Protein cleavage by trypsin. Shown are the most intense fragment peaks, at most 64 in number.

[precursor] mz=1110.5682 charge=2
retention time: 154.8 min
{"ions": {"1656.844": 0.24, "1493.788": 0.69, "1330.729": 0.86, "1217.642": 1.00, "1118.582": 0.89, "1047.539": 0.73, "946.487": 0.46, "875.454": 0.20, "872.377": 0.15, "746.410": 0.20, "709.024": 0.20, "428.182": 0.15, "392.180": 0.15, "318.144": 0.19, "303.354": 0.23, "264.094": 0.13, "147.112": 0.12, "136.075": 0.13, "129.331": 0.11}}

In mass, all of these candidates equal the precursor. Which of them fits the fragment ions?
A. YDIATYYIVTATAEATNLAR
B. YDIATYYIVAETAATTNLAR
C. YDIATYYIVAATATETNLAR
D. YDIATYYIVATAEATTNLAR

The peptide is YDIATYYIVATAEATTNLAR (D). Per candidate, the matched b and y ions number 7 for A, 8 for B, 8 for C and 10 for D.

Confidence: confident, 99%
Assigned peaks: y(7) at 746.410 | y(8) at 875.454 | y(9) at 946.487 | y(10) at 1047.539 | y(11) at 1118.582 | y(12) at 1217.642 | y(13) at 1330.729 | y(14) at 1493.788 | y(15) at 1656.844 | b(3) at 392.180 | b(7)-H2O at 872.377 | internal TYY at 428.182 | Imm-Y at 136.075